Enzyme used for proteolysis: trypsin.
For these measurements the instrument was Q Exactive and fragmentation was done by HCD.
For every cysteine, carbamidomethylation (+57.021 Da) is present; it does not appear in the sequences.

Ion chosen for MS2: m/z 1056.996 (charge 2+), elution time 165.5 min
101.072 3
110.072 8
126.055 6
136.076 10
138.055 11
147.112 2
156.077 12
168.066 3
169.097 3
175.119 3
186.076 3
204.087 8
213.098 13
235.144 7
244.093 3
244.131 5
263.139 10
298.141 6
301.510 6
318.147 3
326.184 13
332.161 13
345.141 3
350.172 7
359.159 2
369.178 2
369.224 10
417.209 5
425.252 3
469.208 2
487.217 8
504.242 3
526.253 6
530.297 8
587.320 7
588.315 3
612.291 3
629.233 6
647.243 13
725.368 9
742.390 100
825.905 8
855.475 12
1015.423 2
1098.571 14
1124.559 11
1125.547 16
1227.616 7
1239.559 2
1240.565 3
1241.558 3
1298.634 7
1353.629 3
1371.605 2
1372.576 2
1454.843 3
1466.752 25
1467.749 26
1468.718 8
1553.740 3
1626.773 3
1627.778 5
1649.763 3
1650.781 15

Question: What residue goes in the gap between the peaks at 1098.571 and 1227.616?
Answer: Observed difference: 129.045. Matching residue: glutamate (E). Residue mass: 129.043.

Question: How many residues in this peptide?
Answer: Residue count: 20.

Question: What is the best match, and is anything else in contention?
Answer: AATDQCPAAEGWIPGYVLGH, firm, 99%

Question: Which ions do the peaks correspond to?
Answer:
101.072,immonium Q
110.072,immonium H
136.076,immonium Y
156.077,y1
169.097,internal PA
213.098,y2
235.144,internal YV-28
244.093,internal DQ
244.131,b3
263.139,internal YV
318.147,internal PGY
326.184,y3
345.141,internal TDQ
359.159,b4
369.178,internal PAAE
425.252,y4
469.208,b5-18
487.217,b5
530.297,internal PGYVL
587.320,internal PGYVLG
588.315,y5
629.233,b6-18
647.243,b6
742.390,y7
855.475,y8
1015.423,b10
1098.571,y10
1227.616,y11
1298.634,y12
1371.605,b13
1466.752,y14
1467.749,y14+i
1626.773,y15
1627.778,y15+i

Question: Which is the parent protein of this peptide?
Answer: non-specific serine/threonine protein kinase (TRIO, A0A8V0X8M1, Gallus gallus), residues 2593 to 2612.